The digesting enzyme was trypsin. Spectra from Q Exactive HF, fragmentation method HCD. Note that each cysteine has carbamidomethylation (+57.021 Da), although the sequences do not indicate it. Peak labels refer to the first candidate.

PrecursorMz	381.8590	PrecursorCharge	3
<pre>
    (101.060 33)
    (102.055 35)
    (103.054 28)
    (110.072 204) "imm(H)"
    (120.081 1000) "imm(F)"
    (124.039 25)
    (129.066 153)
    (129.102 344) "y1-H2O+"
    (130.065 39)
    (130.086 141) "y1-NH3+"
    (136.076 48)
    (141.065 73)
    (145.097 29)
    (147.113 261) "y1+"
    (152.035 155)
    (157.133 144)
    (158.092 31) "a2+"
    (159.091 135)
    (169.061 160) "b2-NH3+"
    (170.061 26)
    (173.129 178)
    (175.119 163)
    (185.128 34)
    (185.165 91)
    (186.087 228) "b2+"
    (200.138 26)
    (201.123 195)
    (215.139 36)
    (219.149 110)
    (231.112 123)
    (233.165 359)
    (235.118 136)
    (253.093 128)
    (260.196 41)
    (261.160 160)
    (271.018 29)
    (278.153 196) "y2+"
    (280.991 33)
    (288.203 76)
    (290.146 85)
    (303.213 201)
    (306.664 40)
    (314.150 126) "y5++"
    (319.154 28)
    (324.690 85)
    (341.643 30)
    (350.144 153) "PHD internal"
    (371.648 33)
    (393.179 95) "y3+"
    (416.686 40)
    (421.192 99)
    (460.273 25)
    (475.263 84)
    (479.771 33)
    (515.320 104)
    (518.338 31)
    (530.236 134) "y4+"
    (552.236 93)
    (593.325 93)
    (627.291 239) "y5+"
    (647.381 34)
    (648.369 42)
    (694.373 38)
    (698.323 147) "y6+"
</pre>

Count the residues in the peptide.
A total of 10 residues.

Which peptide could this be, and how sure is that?
1. GQFLAPHDMK, 99%